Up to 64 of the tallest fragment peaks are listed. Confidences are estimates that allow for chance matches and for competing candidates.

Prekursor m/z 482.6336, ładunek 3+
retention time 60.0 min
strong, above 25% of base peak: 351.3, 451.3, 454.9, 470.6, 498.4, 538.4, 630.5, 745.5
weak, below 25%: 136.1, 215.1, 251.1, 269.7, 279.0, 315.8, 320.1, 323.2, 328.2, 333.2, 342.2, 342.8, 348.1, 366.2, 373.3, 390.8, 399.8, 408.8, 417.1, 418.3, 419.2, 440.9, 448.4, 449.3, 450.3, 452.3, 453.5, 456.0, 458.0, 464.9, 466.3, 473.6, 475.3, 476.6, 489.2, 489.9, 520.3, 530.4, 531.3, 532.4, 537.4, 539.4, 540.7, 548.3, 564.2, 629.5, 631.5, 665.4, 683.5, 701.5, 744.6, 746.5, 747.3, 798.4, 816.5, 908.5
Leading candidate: [TMTpro]-ILVDYSK[TMTpro]
Estimated probability: 99%
Close rivals: none in contention
Molecular formula: C55[13C]14H114N10[15N]4O18
Calculated monoisotopic mass: 1444.8787 Da
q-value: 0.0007
Source protein: Glucose-6-phosphate isomerase (GPI, P06744)
Observed mass: 1444.879 Da
Fragment ions: 136.1 = immonium Y, 269.7 = y2^2+, 351.3 = y3^2+, 373.3 = b4^2+, 399.8 = y4-18^2+, 408.8 = y4^2+, 418.3 = b1, 451.3 = y1, 452.3 = y1 iso1, 454.9 = b5^2+, 476.6 = precursor-18^3+, 489.2 = b6-18^2+, 498.4 = b6^2+, 520.3 = y2-18, 531.3 = b2, 532.4 = b2 iso1, 538.4 = y2, 539.4 = y2 iso1, 630.5 = b3, 631.5 = b3 iso1, 683.5 = y3-18, 701.5 = y3, 745.5 = b4, 746.5 = b4 iso1, 798.4 = y4-18, 816.5 = y4, 908.5 = b5

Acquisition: This sample is of Homo sapiens origin. Conditions of this sample: material: retina (macular punch inferior to fovea); mixed in multiplex: post-mortem interval 12 h and 18 h, 7 donors; fraction: high pH fraction 31% acetonitrile. Digestion: trypsin. Acquired on Orbitrap Eclipse with CID. MS2 resolution: low (0.5 m/z tolerance).